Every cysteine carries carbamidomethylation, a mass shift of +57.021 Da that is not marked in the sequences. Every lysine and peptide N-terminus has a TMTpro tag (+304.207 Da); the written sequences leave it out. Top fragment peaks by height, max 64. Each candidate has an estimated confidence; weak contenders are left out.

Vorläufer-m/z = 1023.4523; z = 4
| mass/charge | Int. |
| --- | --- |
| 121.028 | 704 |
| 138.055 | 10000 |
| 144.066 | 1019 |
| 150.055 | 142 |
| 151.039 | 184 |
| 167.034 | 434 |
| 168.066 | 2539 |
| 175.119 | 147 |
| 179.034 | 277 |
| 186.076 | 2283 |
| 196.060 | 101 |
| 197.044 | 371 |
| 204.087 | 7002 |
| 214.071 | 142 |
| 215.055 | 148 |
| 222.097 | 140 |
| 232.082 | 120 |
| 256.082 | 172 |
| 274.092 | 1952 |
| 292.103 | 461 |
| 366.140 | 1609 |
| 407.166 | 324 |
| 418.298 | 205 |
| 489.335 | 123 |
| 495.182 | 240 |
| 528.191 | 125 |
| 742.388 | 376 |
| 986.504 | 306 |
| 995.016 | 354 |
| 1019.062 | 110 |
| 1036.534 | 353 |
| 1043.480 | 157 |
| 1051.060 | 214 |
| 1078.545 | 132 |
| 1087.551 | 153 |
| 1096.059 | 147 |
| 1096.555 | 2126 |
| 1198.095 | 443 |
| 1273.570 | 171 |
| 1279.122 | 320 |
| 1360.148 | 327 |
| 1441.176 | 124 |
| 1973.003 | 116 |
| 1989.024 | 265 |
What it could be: none found
Neutral mass: 4089.780 Da

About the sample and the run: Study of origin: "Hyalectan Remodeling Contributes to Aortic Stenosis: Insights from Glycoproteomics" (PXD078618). organism=Homo sapiens. Digestion was done with trypsin. Run on Orbitrap Ascend, fragmented with HCD.